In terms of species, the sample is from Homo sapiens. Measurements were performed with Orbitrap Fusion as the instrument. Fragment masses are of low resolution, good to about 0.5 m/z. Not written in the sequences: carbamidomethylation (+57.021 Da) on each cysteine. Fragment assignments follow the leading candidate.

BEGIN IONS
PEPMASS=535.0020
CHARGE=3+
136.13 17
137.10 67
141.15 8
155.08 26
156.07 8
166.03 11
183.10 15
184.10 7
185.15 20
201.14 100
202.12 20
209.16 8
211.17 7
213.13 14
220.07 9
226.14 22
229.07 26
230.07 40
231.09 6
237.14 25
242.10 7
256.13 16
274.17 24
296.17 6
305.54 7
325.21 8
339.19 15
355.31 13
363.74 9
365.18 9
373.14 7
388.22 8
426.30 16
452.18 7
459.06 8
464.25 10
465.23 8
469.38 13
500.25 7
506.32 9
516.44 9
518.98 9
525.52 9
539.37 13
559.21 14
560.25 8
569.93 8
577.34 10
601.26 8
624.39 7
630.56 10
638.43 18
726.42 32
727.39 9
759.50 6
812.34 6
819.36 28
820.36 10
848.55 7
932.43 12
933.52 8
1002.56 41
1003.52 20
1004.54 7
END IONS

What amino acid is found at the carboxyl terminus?
K, that is, lysine.

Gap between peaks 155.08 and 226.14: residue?
Measured gap 71.06 versus residue mass 71.04: a match to alanine (A).

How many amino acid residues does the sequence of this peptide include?
15 residues.

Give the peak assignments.
| m/z | ion |
|---|---|
| 137.10 | y1-H2O |
| 155.08 | y1 |
| 201.14 | a2 |
| 209.16 | y2-NH3 |
| 211.17 | b2-H2O |
| 226.14 | y2 |
| 229.07 | b2 |
| 325.21 | y3 |
| 426.30 | y4 |
| 459.06 | y13+++ |
| 539.37 | y5 |
| 569.93 | y11++ |
| 601.26 | b5 |
| 638.43 | y6 |
| 848.55 | y8 |
| 1002.56 | y10 |
| 1003.52 | y10 13C |

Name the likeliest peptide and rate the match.
DIVHK(+8)PGPIVLTVAK(+8)
How sure: 99%
Runners-up: -

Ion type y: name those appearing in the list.
y1, y2, y3, y4, y5, y6, y8, y10, y11 and y13.

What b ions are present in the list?
b2 and b5.